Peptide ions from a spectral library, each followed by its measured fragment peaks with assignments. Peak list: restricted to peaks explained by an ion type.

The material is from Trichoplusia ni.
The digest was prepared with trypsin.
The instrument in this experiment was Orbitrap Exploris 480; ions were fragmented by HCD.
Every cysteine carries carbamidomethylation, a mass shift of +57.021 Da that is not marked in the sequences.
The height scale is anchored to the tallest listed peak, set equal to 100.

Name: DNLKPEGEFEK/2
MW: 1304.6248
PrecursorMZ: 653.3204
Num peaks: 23
120.082 8 imm. F
129.103 66 y1-18
130.087 8 y1-17
147.114 13 y1
212.068 6 b2-18
227.104 5 int. PE
230.079 61 b2
242.188 9 int. LK
258.147 5 y2-18
276.157 4 y2
343.164 6 b3
413.171 12 int. PEGE
423.227 8 y3
454.234 5 b4-17
482.247 8 y8^2
609.294 9 y5
689.286 9 int. PEGEFE
738.336 5 y6
817.378 7 y7-18
835.390 100 y7
883.427 5 b8
945.485 4 y8-18
963.486 18 y8
Estimated confidence: 0.99

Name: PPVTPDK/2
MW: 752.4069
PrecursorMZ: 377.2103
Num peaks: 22
129.103 53 y1-18
130.087 39 y1-17
147.114 38 y1
169.135 26 int. PV-28
197.130 26 int. PV
213.090 8 int. PD
262.142 16 y2
294.183 8 b3
298.179 18 int. PVT
314.137 7 int. TPD
319.682 6 y6-18^2
328.687 71 y6^2
341.185 9 y3-18
359.195 100 y3
395.233 18 b4
442.234 7 y4-18
460.243 47 y4
510.260 10 int. PVTPD
559.313 15 y5
607.310 21 b6
638.357 7 y6-18
656.366 85 y6
Estimated confidence: 0.99

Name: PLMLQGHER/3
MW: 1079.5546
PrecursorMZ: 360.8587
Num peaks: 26
175.120 28 y1
183.150 66 a2
195.089 5 int. GH
211.145 31 b2
217.138 100 int. LM-28
221.116 13 y3^2
242.152 8 int. LQ
245.133 34 int. LM
249.626 4 y4^2
304.163 19 y2
304.651 10 y5-18^2
305.141 19 y5-17^2
313.655 8 y5^2
342.186 18 b3
370.199 19 y6^2
435.718 11 y7^2
441.224 15 y3
455.272 10 b4
498.245 73 y4
608.296 5 y5-18
609.278 32 y5-17
626.305 82 y5
722.363 5 y6-17
739.389 72 y6
853.405 4 y7-17
870.433 13 y7
Estimated confidence: 0.99